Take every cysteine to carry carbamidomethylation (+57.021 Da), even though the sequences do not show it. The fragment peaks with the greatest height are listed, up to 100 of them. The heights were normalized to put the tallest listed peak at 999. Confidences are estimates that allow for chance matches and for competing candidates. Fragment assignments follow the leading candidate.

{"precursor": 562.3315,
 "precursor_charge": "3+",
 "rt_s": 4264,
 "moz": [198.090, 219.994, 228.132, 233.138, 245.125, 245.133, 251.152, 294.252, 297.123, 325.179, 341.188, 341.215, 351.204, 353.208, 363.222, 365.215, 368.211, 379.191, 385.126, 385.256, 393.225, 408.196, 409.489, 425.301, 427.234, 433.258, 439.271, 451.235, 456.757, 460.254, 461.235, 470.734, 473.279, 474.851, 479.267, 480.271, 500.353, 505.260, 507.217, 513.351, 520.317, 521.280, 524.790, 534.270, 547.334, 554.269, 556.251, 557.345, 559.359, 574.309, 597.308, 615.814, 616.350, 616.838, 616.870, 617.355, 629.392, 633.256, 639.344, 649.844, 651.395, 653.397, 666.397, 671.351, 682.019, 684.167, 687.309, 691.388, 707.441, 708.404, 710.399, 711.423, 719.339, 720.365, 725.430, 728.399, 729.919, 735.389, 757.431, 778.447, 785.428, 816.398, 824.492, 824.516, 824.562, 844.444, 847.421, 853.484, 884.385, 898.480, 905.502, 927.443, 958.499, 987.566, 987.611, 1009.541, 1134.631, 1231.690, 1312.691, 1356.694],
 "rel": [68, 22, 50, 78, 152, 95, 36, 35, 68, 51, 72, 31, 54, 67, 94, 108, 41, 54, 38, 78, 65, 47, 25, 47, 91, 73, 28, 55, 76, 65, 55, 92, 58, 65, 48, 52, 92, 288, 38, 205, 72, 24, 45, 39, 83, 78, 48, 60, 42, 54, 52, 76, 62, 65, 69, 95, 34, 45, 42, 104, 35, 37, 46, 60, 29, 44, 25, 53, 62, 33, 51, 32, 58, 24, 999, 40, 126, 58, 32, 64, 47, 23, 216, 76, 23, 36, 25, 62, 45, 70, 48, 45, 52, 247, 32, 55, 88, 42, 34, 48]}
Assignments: y3 +PIR at 385.256 | y4 +K at 513.351 | y6 +PD at 725.430 | y6++ at 363.222 | y7 +V at 824.492 | y8 +Y at 987.566 | y9 +F at 1134.631 | y10 +P at 1231.690 | y10++ at 616.350 | y12++ +LN at 729.919 | y6-NH3 at 708.404 | PFY internal at 408.196 | PFYVPD internal at 719.339
Proposed sequence: LLLNPFYVPDKPIR - confident
Modifications: none; Calculated monoisotopic mass: 1683.9712 Da; Precursor error: +0.9 ppm; Bond coverage: 8 of 13; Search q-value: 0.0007; Neutral mass: 1683.973 Da; Residues the ladder does not order: L3-N4, P9-D10, P12-R14

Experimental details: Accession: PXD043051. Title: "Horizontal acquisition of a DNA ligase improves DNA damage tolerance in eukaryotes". Sample from Adineta vaga. Conditions of this sample: material: whole animal soluble protein extract. Protease: trypsin. For these measurements the instrument was timsTOF Pro.